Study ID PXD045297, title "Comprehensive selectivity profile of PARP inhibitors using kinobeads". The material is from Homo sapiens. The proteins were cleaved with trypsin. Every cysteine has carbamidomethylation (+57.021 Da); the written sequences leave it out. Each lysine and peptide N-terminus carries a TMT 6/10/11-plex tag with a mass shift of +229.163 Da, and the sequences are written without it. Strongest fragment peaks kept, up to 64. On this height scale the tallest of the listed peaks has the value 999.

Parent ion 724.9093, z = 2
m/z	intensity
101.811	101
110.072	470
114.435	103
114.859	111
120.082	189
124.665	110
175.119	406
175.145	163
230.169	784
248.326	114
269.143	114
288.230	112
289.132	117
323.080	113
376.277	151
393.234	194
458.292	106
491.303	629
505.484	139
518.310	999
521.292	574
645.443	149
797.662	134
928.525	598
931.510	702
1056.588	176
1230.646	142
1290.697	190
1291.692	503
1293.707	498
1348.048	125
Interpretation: YQPVVDLVMR
Assignment confidence: 90%
Modified residues: only the fixed ones
Formula: C63[13C]4H110N15[15N]O17S
Calculated monoisotopic mass: 1447.8060 Da
Explained intensity: 50%
Bonds covered: 4 of 9
Observed mass: 1447.804 Da
Order taken from the database: P3-D6, L7-M9
Labelled peaks:
y(1) 175.119
y(4) 518.310
y(8) 928.525
y(9) 1056.588
b(1) 393.234
b(2) 521.292
b(6) 931.510
y(2)-NH3 289.132
whole tag 230.169